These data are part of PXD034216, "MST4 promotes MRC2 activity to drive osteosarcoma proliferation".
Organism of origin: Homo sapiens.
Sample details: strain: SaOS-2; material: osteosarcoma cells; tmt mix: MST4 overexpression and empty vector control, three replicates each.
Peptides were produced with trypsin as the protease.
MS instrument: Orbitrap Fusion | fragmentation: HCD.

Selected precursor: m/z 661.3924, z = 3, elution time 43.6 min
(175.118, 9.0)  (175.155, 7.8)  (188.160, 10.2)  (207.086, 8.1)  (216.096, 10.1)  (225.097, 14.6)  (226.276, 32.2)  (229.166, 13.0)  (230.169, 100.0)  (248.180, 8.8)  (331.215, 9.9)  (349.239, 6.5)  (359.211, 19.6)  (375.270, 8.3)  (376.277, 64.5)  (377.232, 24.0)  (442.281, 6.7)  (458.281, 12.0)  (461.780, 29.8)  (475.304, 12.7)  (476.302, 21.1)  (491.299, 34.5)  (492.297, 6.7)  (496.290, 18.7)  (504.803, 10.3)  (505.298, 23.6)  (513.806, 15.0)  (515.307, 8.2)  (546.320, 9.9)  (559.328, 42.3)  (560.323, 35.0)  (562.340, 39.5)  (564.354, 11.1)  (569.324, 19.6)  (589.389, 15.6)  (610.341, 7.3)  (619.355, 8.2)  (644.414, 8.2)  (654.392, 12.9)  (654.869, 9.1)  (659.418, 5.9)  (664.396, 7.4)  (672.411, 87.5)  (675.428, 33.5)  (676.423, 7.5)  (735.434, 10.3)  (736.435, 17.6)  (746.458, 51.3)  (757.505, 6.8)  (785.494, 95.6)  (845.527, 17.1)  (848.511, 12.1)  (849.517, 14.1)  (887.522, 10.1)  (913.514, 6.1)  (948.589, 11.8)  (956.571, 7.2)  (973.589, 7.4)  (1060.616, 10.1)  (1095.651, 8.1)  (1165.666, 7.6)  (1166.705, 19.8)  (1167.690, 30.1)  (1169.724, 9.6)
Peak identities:
207.086: int HS-H2O
216.096: int SQ
225.097: int HS
230.169: tag ion
331.215: a1
359.211: b1
376.277: y1
458.281: b2
461.780: b6 2+
491.299: y2
496.290: b7-H2O 2+
505.298: b7 2+
559.328: b3
560.323: b8-H2O 2+
562.340: y3
569.324: b8 2+
610.341: b9-NH3 2+
644.414: a4
672.411: b4
675.428: y4
746.458: y5
757.505: a5
785.494: b5
845.527: y6
956.571: y7-NH3
973.589: y7
1060.616: y8
Assignment: (tmt)-EVTLIHSQVALADK(tmt)
Confidence: near certain
Lower-ranked matches: none close
Modified residues: a TMT 6/10/11-plex tag on the N-terminus and a TMT 6/10/11-plex tag on K14; Molecular formula: C83[13C]8H154N20[15N]2O26; Monoisotopic mass: 1981.1614 Da; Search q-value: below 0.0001; Residues the ladder does not order: none